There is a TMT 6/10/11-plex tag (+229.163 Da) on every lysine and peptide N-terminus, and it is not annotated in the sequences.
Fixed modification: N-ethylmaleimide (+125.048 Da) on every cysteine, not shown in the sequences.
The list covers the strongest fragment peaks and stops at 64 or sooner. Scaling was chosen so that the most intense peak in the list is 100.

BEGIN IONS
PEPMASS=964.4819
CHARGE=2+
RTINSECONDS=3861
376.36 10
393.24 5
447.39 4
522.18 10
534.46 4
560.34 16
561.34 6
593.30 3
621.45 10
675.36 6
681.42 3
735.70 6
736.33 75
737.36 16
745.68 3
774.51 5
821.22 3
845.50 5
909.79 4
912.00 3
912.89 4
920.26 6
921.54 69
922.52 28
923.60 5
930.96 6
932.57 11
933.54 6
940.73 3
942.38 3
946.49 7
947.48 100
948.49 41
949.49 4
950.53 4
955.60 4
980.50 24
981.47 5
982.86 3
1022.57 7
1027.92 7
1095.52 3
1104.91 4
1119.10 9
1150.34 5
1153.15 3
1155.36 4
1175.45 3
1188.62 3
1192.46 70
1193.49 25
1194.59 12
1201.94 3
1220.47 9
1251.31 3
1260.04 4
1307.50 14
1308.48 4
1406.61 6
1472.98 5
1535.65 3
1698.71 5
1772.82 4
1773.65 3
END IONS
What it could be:
1. YQ[Deamidated]VDPDACFSAK	99%
Calculated mass: 1926.9439 Da
Cleavages seen: 10 of 11
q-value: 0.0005
Source protein: Non-selective voltage-gated ion channel VDAC1 (Vdac1, Q60932)
Protein positions: 238-249
Precursor neutral mass: 1926.949 Da
Fragment assignments: 376.36 y_1 | 393.24 b_1 | 447.39 y_2 | 522.18 b_2 | 534.46 y_3 | 593.30 a_3 | 621.45 b_3 | 681.42 y_4 | 736.33 b_4 | 737.36 b_4 13C | 955.60 precursor-H2O^2 | 980.50 y_6 | 981.47 y_6 13C | 1095.52 y_7 | 1175.45 y_8-NH3 | 1192.46 y_8 | 1193.49 y_8 13C | 1307.50 y_9 | 1308.48 y_9 13C | 1406.61 y_10

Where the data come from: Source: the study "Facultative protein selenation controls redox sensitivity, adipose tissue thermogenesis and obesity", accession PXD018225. The origin of the sample is Mus musculus. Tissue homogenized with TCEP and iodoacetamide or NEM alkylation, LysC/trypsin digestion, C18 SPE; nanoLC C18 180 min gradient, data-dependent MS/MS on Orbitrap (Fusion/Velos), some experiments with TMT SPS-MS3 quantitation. Digestion enzyme: trypsin. Precursors were fragmented using CID; instrument: LTQ Orbitrap Velos. MS2 resolution: low (0.5 m/z tolerance).